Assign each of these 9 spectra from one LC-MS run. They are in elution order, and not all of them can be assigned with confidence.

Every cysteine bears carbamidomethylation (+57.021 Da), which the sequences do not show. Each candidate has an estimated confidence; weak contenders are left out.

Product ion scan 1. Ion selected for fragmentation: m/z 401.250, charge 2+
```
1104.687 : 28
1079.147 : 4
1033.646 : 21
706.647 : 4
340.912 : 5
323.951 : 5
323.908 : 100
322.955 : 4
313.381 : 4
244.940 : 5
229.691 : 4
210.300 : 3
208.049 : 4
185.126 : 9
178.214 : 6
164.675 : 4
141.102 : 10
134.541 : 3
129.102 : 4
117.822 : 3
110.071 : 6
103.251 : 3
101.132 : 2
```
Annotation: no ion series assigned
Peptide candidates: unknown

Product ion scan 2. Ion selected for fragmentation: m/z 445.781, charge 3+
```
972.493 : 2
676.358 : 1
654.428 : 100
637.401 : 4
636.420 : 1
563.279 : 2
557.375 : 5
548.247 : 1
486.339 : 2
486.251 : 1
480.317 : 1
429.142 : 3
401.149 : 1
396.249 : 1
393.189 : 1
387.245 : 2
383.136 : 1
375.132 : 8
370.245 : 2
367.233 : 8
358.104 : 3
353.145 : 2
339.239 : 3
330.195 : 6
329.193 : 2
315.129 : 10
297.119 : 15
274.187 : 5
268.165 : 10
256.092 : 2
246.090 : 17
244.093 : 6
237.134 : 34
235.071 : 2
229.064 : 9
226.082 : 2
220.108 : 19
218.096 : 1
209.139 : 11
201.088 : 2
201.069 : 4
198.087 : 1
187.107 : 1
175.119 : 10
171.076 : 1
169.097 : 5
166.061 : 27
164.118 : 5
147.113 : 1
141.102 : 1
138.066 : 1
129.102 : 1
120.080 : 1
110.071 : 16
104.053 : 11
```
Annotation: no ion series assigned
Peptide candidates: unassigned

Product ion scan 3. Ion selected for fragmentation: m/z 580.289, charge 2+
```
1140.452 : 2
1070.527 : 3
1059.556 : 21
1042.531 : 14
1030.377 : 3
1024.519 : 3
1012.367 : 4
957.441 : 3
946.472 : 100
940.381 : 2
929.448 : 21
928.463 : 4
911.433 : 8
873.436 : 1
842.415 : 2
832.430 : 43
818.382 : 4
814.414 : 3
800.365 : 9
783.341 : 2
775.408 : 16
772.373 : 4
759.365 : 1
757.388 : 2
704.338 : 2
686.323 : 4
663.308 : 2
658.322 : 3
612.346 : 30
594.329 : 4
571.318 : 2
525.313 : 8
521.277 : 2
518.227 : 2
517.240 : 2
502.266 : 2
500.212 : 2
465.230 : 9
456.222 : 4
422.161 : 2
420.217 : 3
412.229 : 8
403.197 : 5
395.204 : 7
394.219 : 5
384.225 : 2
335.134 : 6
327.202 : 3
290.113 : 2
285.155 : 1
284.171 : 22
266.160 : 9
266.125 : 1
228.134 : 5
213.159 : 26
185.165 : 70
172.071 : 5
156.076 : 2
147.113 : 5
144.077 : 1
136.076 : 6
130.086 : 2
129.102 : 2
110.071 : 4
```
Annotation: no ion series assigned
Peptide candidates: unknown

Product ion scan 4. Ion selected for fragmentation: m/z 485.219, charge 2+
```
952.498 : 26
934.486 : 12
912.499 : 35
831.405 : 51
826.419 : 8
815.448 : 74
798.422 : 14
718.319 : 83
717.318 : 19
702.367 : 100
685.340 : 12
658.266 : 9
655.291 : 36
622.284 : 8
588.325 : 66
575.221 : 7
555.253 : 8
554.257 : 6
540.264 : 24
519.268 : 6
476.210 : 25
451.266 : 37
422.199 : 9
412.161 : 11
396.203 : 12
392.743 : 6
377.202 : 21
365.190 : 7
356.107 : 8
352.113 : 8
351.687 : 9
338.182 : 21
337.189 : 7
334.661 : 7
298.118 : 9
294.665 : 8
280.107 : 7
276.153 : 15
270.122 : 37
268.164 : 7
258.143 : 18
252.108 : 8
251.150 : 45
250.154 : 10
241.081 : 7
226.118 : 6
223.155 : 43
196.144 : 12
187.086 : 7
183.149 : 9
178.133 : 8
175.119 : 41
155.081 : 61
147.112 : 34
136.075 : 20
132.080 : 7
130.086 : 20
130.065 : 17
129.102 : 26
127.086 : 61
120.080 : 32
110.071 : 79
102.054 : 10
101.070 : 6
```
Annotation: 147.112 y1, 276.153 y2, 377.202 y3, 540.264 y4, 655.291 y5, 129.102 y1-H2O, 130.086 y1-NH3, 258.143 y2-H2O, 298.118 b2-NH3, 412.161 b3-H2O, 575.221 b4-H2O, 101.070 a1, 476.210 prec-H2O^2, 102.054 Imm-E, 136.075 Imm-Y
Peptide candidates: {"QWDYTEK": 0.90}

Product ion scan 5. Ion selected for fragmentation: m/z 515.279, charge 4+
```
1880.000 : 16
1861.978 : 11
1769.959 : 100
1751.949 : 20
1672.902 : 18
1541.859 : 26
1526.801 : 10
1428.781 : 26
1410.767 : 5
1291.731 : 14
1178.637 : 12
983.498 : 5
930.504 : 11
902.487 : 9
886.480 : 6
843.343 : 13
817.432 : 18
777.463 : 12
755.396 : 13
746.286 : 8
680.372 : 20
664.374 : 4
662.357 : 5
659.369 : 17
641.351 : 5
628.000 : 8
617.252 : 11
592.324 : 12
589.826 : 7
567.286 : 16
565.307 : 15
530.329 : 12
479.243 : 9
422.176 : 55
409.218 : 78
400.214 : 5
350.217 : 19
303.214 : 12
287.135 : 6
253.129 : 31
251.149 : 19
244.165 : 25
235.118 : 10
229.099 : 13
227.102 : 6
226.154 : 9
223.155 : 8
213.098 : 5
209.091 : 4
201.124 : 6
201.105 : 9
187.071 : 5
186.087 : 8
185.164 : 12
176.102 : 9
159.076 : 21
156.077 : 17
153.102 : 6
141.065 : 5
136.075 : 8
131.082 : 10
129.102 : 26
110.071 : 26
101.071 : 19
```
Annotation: no ion series assigned
Peptide candidates: none found

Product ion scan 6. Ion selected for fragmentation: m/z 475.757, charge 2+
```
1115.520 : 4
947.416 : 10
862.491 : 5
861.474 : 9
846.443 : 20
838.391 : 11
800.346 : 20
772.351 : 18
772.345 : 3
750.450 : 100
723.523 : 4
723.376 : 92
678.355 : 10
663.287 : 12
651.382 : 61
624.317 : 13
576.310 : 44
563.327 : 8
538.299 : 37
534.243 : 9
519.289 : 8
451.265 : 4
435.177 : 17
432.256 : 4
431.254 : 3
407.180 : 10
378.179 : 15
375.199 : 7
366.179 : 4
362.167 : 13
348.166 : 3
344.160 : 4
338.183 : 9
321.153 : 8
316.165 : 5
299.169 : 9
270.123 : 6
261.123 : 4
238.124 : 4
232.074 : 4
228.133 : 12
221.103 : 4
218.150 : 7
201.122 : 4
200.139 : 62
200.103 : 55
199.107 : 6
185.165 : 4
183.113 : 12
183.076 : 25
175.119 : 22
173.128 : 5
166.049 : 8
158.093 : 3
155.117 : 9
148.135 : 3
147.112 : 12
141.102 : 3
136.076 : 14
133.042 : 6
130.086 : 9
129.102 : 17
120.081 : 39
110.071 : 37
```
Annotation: 175.119 y1, 432.256 y4, 519.289 y5, 576.310 y6, 723.376 y7, 228.133 b2, 375.199 b3, 158.093 y1-NH3, 200.139 a2, 120.081 Imm-F
Peptide candidates: {"NLFGSGSLR": 0.80}

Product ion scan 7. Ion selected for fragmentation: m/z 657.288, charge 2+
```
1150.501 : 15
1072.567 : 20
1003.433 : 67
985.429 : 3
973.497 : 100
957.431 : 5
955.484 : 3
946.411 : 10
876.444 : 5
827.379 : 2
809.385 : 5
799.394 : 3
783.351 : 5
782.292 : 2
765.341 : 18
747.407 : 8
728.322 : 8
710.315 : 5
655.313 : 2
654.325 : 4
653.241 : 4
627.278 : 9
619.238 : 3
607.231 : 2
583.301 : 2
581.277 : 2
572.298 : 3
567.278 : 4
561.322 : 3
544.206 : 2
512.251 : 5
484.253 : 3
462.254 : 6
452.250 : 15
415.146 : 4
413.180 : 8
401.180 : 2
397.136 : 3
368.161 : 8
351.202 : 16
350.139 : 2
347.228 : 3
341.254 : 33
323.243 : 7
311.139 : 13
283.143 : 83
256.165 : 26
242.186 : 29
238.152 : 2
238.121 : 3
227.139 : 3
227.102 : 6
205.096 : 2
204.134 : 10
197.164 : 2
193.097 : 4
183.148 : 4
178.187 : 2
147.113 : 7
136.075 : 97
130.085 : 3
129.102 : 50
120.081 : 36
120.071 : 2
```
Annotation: no ion series assigned
Peptide candidates: no reliable match

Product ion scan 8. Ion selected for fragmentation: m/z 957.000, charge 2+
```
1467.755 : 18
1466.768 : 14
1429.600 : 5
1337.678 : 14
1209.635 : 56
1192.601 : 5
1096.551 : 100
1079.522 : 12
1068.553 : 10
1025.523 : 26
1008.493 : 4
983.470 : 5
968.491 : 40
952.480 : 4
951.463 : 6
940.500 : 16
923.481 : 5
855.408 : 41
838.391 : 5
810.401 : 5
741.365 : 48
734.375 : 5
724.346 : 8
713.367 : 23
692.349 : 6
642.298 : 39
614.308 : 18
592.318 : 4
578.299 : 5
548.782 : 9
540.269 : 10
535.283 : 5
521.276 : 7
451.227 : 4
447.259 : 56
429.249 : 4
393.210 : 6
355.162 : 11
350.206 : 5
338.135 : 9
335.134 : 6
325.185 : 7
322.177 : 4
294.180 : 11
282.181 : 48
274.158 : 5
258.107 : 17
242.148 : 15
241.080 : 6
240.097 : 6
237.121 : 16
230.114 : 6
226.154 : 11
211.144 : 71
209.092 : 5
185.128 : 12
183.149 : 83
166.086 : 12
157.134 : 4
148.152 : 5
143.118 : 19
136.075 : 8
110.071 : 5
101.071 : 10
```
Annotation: no ion series assigned
Peptide candidates: unidentified

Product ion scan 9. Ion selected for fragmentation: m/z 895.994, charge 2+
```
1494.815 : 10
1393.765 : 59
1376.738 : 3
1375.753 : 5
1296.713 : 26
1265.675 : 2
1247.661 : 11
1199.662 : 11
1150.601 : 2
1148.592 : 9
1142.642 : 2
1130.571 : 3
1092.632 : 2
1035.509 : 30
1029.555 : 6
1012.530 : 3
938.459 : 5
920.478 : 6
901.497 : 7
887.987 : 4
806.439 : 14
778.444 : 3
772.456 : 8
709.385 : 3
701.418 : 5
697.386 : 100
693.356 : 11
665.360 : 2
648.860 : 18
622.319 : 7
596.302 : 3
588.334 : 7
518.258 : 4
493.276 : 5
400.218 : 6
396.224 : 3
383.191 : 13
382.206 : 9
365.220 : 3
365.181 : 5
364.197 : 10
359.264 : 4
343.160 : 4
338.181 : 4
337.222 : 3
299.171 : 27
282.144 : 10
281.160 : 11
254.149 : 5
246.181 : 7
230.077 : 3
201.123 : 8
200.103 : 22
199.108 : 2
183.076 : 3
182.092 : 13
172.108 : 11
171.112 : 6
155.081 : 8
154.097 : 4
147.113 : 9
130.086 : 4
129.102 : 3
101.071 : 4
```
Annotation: no ion series assigned
Peptide candidates: unidentified

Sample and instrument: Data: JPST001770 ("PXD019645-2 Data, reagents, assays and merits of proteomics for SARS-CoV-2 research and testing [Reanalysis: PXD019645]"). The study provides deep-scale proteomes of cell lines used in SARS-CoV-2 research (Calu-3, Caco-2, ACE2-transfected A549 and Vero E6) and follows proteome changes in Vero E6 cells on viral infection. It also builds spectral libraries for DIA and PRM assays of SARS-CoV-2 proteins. Protease: trypsin. Acquisition instrument: Orbitrap Fusion Lumos.